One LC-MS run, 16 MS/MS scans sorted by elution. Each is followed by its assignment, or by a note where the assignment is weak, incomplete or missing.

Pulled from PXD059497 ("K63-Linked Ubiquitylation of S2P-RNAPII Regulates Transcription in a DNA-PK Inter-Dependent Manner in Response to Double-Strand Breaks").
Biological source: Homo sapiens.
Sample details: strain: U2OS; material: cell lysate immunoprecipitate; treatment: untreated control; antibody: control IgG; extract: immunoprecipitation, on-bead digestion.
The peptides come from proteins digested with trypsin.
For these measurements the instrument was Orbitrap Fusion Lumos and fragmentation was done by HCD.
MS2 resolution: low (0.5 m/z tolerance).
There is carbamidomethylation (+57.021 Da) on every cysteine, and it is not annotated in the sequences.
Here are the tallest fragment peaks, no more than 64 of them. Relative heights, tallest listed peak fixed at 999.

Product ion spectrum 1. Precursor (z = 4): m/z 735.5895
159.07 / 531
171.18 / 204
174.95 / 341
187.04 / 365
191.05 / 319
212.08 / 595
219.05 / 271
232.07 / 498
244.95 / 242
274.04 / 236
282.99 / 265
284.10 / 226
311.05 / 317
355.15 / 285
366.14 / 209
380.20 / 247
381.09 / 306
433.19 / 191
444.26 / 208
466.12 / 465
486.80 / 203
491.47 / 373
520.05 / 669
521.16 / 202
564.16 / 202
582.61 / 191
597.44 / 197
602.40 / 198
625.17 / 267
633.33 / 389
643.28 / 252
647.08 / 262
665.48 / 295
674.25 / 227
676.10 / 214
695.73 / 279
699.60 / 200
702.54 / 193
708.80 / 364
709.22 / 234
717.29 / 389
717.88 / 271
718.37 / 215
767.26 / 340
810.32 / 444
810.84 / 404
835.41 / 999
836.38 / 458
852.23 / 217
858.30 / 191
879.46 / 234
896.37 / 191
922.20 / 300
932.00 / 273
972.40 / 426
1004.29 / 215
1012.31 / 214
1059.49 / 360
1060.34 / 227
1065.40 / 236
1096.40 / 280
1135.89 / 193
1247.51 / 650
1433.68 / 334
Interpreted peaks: -
Interpretation: none found

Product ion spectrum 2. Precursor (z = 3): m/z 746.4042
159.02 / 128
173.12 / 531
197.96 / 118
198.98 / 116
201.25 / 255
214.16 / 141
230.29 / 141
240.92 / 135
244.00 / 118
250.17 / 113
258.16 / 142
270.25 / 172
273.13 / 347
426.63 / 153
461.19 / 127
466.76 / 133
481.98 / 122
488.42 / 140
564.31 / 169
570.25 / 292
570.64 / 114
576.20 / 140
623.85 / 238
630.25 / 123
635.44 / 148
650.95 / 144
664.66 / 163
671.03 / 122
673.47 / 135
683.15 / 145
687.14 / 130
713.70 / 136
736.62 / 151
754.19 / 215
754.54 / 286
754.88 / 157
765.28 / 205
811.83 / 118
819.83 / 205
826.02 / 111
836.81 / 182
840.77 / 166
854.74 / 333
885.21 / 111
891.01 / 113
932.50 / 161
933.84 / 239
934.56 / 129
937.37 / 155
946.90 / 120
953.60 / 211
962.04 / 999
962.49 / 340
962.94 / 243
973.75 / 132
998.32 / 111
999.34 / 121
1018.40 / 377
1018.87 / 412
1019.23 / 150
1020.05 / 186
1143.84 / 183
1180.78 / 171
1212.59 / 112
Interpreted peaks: 570.25 [y5], 932.50 [y8 +PQH], 466.76 [y8 2+], 754.54 [y14 2+], 854.74 [y16 2+ +AE], 933.84 [y18 2+ +SA], 962.04 [y19 2+ +G], 1018.87 [y20 2+ +L], 201.25 [b2 +SL], 765.28 [b16 2+], 214.16 [y2-H2O], 173.12 [a2]
Interpretation: SLLGSAAEPARGPPPQHPLQGR as its M+1 isotope, probability 0.80

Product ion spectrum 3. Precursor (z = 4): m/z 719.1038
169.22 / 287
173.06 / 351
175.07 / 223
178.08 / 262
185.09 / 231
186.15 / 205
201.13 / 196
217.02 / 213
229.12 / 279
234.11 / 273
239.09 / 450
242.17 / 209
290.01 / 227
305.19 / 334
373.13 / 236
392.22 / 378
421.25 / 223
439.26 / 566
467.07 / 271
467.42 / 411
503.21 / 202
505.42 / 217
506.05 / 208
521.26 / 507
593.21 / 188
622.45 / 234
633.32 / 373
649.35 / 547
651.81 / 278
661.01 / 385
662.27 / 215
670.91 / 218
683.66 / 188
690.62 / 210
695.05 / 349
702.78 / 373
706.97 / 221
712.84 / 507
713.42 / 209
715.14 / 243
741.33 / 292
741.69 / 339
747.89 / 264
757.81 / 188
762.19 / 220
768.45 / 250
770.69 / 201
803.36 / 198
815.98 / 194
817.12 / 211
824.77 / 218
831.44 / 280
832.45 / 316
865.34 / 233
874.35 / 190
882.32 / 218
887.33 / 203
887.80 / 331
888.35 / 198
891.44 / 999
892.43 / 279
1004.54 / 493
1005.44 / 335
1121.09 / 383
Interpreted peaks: -
Interpretation: unknown

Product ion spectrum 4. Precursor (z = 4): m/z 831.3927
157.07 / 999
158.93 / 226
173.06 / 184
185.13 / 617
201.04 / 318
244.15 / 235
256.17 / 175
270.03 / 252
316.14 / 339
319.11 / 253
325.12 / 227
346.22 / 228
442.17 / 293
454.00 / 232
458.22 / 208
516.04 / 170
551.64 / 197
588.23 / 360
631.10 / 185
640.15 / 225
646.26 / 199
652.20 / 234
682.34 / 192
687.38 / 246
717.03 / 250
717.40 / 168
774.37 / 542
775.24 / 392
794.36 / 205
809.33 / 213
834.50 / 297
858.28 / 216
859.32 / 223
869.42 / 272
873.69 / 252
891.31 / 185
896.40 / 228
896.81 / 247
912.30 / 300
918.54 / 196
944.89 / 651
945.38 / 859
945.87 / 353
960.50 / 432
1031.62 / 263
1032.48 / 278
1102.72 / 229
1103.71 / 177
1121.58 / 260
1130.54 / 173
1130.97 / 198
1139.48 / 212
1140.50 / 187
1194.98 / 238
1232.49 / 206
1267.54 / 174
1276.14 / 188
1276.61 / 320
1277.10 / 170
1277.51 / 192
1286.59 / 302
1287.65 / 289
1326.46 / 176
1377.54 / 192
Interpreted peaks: 588.23 [y7], 717.40 [y8 +E], 774.37 [y9 +G], 960.50 [y11 +SV], 1031.62 [y12 +A], 1102.72 [y13 +A], 896.81 [y20 2+], 945.38 [y21 2+ +P], 1032.48 [y31 3+], 325.12 [b3 +KVP], 794.36 [b7], 1139.48 [b10 +DDD], 1286.59 [b11 +F], 1121.58 [b10-H2O], 809.33 [y18 2+ or b14 2+], 1103.71 [y13 M+1], 1140.50 [b10 M+1], 1287.65 [b11 M+1]
Interpretation: KVPVQEIDDDFFPSSGEEAEAASVGEGGGGGRK as its M+1 isotope, probability 0.99
Backbone bonds with an ion: 13 of 32
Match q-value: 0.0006
From protein: DNA excision repair protein ERCC-6 (ERCC6, Q03468)

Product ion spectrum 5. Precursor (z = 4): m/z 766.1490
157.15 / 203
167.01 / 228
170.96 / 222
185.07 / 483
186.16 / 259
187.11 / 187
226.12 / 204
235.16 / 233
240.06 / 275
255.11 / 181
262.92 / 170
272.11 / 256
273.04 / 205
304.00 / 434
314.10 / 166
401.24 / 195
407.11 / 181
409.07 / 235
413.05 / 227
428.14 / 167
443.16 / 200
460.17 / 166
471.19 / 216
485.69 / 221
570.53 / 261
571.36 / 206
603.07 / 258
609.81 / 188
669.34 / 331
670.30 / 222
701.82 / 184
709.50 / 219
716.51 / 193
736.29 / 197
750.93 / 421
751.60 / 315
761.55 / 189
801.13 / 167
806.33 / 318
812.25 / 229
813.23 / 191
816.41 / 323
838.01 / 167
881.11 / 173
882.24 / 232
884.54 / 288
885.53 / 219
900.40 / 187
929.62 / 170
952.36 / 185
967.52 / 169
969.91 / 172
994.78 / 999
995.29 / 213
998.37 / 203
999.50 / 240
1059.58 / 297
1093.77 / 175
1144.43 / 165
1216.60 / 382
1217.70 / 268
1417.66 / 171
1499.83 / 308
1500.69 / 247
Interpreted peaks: 272.11 [y2 +PR], 669.34 [y6], 816.41 [y7 +F], 929.62 [y8 +I], 1216.60 [y11 +GTE], 701.82 [y13 2+ +SV], 1499.83 [y14 +P], 812.25 [b8], 407.11 [b8 2+], 998.37 [b10 +SV], 255.11 [y2-NH3], 882.24 [b9-NH3], 1144.43 [b11-NH3], 761.55 [parent-H2O 4+], 1217.70 [y11 M+1], 1500.69 [y14 M+1]
Interpretation: KYGGPPPDSVYSGQQPSVGTEIFVGKIPR as its M+1 isotope, probability 0.65

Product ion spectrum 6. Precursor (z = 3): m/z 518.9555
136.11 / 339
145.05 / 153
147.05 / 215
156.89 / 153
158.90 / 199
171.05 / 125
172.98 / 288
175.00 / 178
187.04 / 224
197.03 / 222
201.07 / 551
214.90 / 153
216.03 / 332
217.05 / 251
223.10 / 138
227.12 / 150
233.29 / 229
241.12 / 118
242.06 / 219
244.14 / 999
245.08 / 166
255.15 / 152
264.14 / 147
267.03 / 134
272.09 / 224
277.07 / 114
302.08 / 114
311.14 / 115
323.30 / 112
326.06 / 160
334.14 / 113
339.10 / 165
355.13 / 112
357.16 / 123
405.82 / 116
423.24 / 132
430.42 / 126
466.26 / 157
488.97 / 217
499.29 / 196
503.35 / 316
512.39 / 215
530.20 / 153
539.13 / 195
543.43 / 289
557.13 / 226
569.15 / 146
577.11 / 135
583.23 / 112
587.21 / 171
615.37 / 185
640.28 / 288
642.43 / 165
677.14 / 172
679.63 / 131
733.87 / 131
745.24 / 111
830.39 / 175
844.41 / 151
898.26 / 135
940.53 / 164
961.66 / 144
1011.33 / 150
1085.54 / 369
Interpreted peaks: 175.00 [y1 +R], 615.37 [y4 +RQR], 543.43 [b5], 227.12 [b2-H2O]
Interpretation: EDALNLSVPRQRR as its M+1 isotope, probability 0.65

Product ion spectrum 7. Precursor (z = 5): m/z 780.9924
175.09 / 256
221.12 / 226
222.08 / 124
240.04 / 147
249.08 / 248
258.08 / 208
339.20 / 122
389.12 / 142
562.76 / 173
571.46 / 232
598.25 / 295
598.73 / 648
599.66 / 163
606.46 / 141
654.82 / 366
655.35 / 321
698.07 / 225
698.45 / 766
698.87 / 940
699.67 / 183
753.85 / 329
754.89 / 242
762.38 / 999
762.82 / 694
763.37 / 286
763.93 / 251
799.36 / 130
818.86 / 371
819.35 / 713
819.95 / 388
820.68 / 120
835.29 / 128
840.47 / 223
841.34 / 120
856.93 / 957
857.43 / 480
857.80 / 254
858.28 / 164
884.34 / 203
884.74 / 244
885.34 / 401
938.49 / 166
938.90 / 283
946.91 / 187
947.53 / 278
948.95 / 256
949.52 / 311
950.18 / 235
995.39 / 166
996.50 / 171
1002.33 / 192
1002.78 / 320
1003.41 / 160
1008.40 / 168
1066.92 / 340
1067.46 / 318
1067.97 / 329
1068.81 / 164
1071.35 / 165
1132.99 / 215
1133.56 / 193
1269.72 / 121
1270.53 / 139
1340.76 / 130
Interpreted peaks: 175.09 [y1 +R], 840.47 [y8], 996.50 [y9 +R], 562.76 [y10 2+ +Q], 654.82 [y12 2+ +LA], 698.45 [y13 2+ +S], 818.86 [y15 2+ +LQ], 884.74 [y16 2+ +M], 948.95 [y17 2+ +E], 571.46 [b5], 606.46 [b10 2+], 1340.76 [b11 +E], 799.36 [b13 2+ +QE], 856.93 [b14 2+ +D], 938.49 [b15 2+ +Y], 1002.78 [b16 2+ +Q], 1066.92 [b17 2+ +E], 1132.99 [b18 2+ or b29 3+], 841.34 [y8 M+1]
Interpretation: KLTLDINERQEQEDYQEMLQSLAQRPAPANTNR as its M+1 isotope, probability 0.98
Backbone bonds with an ion: 15 of 32
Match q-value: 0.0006
From protein: Regulator of nonsense transcripts 2 (UPF2, Q9HAU5)

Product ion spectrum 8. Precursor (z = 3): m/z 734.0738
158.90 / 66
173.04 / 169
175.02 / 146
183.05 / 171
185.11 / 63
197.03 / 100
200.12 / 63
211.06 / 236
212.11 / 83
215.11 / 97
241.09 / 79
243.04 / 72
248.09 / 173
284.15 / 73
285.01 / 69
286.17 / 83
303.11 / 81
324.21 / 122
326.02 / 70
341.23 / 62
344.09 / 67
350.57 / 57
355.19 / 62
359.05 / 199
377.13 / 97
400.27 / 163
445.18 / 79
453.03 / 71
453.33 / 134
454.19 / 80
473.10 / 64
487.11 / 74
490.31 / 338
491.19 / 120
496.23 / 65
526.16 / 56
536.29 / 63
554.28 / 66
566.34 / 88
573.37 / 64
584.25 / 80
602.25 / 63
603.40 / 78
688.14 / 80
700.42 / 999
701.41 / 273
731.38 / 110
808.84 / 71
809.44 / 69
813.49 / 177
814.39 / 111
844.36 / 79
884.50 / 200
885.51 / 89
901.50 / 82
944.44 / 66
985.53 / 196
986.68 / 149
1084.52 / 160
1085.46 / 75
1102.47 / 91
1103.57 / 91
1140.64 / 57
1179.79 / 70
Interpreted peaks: -
Interpretation: no reliable match

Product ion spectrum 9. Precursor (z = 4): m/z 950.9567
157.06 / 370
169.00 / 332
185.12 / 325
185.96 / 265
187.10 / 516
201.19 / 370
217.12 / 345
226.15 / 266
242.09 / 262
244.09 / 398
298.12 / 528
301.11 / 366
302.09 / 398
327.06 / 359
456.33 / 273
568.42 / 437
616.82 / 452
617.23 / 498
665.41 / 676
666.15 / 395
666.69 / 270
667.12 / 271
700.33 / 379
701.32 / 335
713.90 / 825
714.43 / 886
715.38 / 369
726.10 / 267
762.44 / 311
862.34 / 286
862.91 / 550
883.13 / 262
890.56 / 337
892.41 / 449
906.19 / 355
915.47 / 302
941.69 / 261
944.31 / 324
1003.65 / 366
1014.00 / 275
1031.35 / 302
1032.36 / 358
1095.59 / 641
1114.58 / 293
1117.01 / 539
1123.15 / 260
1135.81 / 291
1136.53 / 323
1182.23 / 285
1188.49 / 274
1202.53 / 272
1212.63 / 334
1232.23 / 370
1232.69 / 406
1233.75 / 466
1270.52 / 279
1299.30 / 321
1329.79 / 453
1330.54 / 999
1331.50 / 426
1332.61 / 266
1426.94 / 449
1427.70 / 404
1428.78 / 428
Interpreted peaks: 700.33 [y6], 941.69 [y8 +KL], 1135.81 [y10 +PP], 568.42 [y10 2+], 1232.69 [y11 +P], 1329.79 [y12 +P], 1426.94 [y13 +P], 713.90 [y13 2+], 187.10 [b2 +AD], 302.09 [b3 +D], 1031.35 [b9], 1330.54 [b12 +PSD], 1136.53 [b32 3+], 157.06 [y1-H2O], 862.34 [y24 3+ or y16 2+], 1331.50 [b12 M+1]
Interpretation: ADDFPVRDDPSDVTDEDEGPAEPPPPPKLPLPAFR as its M+2 isotope, probability 0.90
Backbone bonds with an ion: 11 of 34
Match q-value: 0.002
From protein: Rab-like protein 6 (RABL6, Q3YEC7)

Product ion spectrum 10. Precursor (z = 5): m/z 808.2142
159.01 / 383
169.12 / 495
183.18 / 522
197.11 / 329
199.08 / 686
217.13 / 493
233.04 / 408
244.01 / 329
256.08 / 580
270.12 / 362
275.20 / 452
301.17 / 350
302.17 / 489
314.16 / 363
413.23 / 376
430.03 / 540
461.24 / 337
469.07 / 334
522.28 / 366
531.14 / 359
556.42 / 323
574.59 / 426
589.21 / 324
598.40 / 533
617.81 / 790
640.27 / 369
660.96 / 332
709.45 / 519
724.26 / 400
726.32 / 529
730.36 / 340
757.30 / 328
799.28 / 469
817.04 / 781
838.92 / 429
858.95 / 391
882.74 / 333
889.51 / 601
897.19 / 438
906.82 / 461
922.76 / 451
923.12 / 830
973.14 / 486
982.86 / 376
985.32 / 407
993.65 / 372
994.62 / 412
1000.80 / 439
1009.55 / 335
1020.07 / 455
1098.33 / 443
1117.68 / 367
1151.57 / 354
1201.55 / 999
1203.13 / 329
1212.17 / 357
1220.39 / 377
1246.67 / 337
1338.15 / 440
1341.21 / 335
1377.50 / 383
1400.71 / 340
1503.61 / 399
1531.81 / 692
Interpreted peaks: -
Interpretation: no reliable match

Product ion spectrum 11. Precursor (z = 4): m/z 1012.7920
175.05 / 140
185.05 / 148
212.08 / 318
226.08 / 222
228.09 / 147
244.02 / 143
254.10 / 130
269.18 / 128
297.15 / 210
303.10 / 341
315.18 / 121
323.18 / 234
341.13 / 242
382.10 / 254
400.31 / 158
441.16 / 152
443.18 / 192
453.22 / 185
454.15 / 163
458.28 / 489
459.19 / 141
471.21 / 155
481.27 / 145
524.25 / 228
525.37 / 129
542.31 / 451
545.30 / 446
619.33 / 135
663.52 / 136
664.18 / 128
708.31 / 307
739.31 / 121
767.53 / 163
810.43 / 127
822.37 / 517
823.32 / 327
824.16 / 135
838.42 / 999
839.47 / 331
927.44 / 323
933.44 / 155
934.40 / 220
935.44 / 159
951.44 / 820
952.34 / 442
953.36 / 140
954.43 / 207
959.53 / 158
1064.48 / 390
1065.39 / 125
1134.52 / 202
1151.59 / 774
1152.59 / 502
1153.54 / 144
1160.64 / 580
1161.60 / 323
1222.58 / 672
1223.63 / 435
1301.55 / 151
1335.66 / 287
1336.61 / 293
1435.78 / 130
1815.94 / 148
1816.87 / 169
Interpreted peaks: 175.05 [y1 +R], 458.28 [y4 +PVS], 545.30 [y5 +S], 708.31 [y6 +Y], 822.37 [y7 +N], 951.44 [y8 +E], 1064.48 [y9 +L], 1151.59 [y10 +S], 1222.58 [y11 +A], 1335.66 [y12 +I], 228.09 [b2 +VK], 400.31 [b4 +AT], 471.21 [b5 +A], 542.31 [b6 +A], 767.53 [b9 +PAG], 838.42 [b10 +A], 1160.64 [b13 +PPQ], 244.02 [y2-H2O], 441.16 [y4-NH3], 933.44 [y8-H2O], 934.40 [y8-NH3], 1134.52 [y10-NH3], 1435.78 [y26-H2O 2+], 1815.94 [y35-H2O 2+], 453.22 [b5-H2O], 810.43 [a10], 459.19 [y4 M+1], 823.32 [y7 M+1], 839.47 [b10 M+1], 952.34 [y8 M+1], 1065.39 [y9 M+1], 1152.59 [y10 M+1], 1161.60 [b13 M+1], 1223.63 [y11 M+1], 1336.61 [y12 M+1]
Interpretation: VKATAAPAGAPPQPQDLEFTKLPN(deam)GLVIASLENYSPVSR, probability 0.75; else VKATAAPAGAPPQPQDLEFTKLPNGLVIASLENYSPVSR as its M+1 isotope, probability 0.10
From protein: Cytochrome b-c1 complex subunit 2, mitochondrial (UQCRC2, P22695)

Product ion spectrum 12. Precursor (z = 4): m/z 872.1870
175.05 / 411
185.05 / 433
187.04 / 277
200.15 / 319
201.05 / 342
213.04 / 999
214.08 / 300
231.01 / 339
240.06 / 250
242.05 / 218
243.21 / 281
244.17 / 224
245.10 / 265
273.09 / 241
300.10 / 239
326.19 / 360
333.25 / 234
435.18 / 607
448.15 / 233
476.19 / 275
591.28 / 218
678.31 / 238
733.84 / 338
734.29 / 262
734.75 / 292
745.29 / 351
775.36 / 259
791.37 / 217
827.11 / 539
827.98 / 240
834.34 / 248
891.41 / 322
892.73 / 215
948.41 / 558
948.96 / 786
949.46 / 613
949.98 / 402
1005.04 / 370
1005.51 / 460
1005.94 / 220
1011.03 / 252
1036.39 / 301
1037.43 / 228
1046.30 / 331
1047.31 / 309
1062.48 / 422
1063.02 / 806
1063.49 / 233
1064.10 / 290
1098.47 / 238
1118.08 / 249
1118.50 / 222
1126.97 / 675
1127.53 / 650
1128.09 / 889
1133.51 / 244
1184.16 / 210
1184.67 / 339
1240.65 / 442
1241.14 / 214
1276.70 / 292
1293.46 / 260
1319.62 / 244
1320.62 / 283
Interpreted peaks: 175.05 [y1 +R], 435.18 [y3 +ME], 678.31 [y5 +KD], 775.36 [y6 +P], 1098.47 [y9 +PLL], 733.84 [y12 2+ +LVR], 791.37 [y13 2+ +D], 891.41 [y15 2+ +EA], 948.96 [y16 2+ +N], 1005.04 [y17 2+ +I], 1063.02 [y18 2+ +D], 1126.97 [y19 2+ +E], 1240.65 [y21 2+ +NI], 1319.62 [y23 2+ +SA], 231.01 [b2 +ET], 1118.08 [y19-H2O 2+], 213.04 [b2-H2O]
Interpretation: ETLPDSGFSANIEDINEADLVRPLLPKDMER as its M+1 isotope, probability 0.98
Backbone bonds with an ion: 15 of 30
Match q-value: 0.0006
From protein: Protein SON (SON, P18583)

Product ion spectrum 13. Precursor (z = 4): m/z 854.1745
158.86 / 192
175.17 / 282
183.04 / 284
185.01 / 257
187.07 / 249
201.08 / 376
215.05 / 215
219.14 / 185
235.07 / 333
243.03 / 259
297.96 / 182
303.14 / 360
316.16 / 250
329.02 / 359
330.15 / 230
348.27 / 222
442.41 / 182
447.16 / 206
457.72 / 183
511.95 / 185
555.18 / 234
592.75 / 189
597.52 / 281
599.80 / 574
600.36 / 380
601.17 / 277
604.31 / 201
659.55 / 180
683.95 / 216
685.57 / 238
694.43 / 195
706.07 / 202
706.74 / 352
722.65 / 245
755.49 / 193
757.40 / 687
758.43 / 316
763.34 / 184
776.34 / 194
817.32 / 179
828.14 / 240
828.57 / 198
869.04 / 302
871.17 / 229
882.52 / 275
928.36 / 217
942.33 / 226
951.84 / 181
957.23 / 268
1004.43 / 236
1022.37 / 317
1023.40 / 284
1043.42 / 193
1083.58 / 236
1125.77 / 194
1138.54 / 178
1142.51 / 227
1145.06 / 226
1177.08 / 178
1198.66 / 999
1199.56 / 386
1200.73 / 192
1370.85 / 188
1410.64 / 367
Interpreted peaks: 757.40 [y6], 1198.66 [y10], 599.80 [y10 2+], 1410.64 [y12 +PD], 706.07 [y12 2+], 329.02 [b3 +SQI], 694.43 [b6 +HMP], 1022.37 [b10], 511.95 [b10 2+], 828.14 [b16 2+], 1004.43 [b10-H2O], 758.43 [y6 M+1], 1199.56 [y10 M+1]
Interpretation: SQIHMPGVGDFAVSDISFLPDPCALPEQQKK as its M+2 isotope, probability 0.90
Backbone bonds with an ion: 7 of 30
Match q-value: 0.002
From protein: Ribosome biogenesis protein BMS1 homolog (BMS1, Q14692)

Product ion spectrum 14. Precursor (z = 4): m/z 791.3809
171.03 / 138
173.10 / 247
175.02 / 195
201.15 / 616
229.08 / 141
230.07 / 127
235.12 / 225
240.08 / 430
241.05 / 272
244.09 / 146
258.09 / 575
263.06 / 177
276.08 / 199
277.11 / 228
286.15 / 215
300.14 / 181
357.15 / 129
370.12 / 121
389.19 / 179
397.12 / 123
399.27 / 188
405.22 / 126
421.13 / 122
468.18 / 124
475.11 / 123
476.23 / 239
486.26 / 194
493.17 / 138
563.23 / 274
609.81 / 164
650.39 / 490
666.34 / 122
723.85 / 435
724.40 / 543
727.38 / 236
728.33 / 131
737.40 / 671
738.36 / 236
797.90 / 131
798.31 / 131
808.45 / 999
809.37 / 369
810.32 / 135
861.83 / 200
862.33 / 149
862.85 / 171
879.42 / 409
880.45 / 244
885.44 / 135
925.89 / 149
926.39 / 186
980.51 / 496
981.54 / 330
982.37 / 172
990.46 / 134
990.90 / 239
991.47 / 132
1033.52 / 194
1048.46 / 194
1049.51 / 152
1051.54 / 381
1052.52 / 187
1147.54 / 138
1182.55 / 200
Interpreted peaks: 175.02 [y1 +R], 276.08 [y2 +T], 389.19 [y3 +L], 1182.55 [y10], 171.03 [b2 +LG], 737.40 [b7], 468.18 [b9 2+ +PT], 861.83 [b15 2+], 990.90 [b18 2+ +GLS], 300.14 [b3-H2O], 357.15 [b4-H2O], 486.26 [b5-NH3], 738.36 [b7 M+1]
Interpretation: LGFGKSM(ox)PTNCVWLDGLSSNVSDQYLTR as its M+1 isotope, probability 0.90
Backbone bonds with an ion: 8 of 27
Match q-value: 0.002
From protein: Msx2-interacting protein (SPEN, Q96T58)

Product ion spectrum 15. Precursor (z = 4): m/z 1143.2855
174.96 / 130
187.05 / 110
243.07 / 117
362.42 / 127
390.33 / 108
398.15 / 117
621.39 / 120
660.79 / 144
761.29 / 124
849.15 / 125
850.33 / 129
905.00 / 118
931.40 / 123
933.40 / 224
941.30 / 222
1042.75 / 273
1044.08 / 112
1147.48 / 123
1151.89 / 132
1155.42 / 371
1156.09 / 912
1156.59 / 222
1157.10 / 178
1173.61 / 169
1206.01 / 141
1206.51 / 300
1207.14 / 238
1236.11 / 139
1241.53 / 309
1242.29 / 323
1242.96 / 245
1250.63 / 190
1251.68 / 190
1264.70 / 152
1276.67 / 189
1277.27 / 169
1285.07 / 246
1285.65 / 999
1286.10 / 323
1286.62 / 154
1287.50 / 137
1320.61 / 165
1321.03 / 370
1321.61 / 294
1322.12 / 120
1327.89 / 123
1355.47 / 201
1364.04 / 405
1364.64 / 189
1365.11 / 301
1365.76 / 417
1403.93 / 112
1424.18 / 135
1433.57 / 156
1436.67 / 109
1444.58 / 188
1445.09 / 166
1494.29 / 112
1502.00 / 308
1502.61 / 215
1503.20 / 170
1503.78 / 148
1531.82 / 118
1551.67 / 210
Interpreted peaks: -
Interpretation: not identified

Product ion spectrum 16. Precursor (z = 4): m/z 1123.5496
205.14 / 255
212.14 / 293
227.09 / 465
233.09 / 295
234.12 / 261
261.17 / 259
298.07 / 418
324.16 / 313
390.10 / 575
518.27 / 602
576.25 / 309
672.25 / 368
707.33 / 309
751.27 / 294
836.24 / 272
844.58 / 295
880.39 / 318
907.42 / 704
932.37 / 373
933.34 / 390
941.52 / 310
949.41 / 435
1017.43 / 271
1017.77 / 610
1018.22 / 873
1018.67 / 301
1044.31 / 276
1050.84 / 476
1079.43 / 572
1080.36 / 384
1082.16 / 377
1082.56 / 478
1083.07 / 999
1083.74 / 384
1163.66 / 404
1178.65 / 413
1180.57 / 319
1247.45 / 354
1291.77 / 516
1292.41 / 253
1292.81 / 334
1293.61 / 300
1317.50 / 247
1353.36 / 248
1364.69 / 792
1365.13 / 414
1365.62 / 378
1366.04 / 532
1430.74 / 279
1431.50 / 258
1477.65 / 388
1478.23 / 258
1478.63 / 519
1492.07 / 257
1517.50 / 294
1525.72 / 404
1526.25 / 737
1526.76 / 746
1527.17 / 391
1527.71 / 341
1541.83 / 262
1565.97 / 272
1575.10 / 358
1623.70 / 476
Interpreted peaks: 907.42 [y7], 1079.43 [y9 +GD], 1178.65 [y10 +V], 1291.77 [y11 +L], 1541.83 [y13 +LH], 1364.69 [y23 2+], 1477.65 [y25 2+ +PE], 1526.25 [y26 2+ +P], 1017.77 [y26 3+], 1082.56 [y28 3+ +PP], 261.17 [b2 +FL], 390.10 [b3 +E], 576.25 [b4 +W], 707.33 [b5 +M], 949.41 [b7 +QN], 233.09 [a2], 1080.36 [y9 M+1]
Interpretation: FLEWMQNPEAPPPPEPTWEEQQTSVLHLVGDNFRETLK as its M+1 isotope, probability 0.80; else FLEWMQNPEAPPPPEPTWEEQQ(deam)TSVLHLVGDNFRETLK, probability 0.05; else FLEWMQNPEAPPPPEPTWEEQ(deam)QTSVLHLVGDNFRETLK, probability 0.05
The extra dalton could be deamidation or an isotope peak.
From protein: Protein disulfide-isomerase A5 (PDIA5, Q14554)